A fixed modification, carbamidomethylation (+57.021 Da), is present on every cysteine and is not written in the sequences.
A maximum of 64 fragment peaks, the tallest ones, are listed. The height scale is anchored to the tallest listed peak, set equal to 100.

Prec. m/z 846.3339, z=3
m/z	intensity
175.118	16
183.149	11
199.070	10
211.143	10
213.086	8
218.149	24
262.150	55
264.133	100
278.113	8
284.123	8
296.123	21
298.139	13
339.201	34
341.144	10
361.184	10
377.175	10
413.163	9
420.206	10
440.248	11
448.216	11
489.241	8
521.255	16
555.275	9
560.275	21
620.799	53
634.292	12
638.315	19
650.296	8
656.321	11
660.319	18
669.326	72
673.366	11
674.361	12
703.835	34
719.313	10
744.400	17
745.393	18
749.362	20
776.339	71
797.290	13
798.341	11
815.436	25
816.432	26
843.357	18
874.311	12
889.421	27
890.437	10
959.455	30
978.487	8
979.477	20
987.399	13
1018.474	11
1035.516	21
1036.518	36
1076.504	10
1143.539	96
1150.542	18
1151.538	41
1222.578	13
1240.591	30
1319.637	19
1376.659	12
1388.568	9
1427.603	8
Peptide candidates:
  ESPLQTPAEDGS(ph)EELGS(ph)ETSDAK [0.65]
  ESPLQT(ph)PAEDGSEELGS(ph)ETSDAK [0.20]
The fragments leave the site open.
Precursor neutral mass: 2535.980 Da
Assigned peaks, assuming the first: 218.15 (y2), 420.21 (y4), 521.26 (y5), 650.30 (y6), 874.31 (y8), 987.40 (y9), 555.28 (b5), 656.32 (b6), 719.31 (y7-H3PO4), 776.34 (y8-H3PO4), 889.42 (y9-H3PO4), 199.07 (b2-H2O), 296.12 (b3-H2O), 638.32 (b6-H2O)

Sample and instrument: The study's record names Macaca mulatta and Rattus norvegicus. The sample: material: dorsolateral prefrontal cortex; time: 19.5 years of age; age group: aged, low tau phosphorylation; extract: heat-stable fraction, TiO2 phosphopeptide enrichment. Proteolysis: trypsin. Recorded on Q Exactive.